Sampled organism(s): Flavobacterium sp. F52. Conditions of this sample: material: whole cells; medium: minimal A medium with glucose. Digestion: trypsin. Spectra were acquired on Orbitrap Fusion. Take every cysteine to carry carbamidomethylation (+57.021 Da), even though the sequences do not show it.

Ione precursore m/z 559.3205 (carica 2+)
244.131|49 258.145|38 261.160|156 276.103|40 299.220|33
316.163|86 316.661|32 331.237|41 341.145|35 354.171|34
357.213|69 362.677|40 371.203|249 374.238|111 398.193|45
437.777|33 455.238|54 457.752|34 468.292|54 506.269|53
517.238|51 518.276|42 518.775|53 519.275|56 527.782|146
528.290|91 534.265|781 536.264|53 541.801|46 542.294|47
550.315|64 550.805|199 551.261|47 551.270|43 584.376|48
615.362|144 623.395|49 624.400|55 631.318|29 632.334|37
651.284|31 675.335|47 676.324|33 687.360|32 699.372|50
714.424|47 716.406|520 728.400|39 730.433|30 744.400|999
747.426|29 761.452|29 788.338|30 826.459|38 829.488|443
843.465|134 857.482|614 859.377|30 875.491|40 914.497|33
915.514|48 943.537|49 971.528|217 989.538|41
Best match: RVDYPIINK
Estimated probability: 99%
Alternatives: none
Share of listed intensity explained: 67%
Neutral mass: 1116.626 Da
Order taken from the database: R1-D3
Ions assigned:
244.131: y(2)-NH3
316.163: b(5)^2+
354.171: b(3)-NH3
357.213: y(3)-NH3
371.203: b(3)
374.238: y(3)
506.269: a(4)
517.238: b(4)-NH3
534.265: b(4)
550.315: precursor-H2O^2+
550.805: precursor-NH3^2+
584.376: y(5)
631.318: b(5)
716.406: a(6)
744.400: b(6)
829.488: a(7)
857.482: b(7)
943.537: a(8)
971.528: b(8)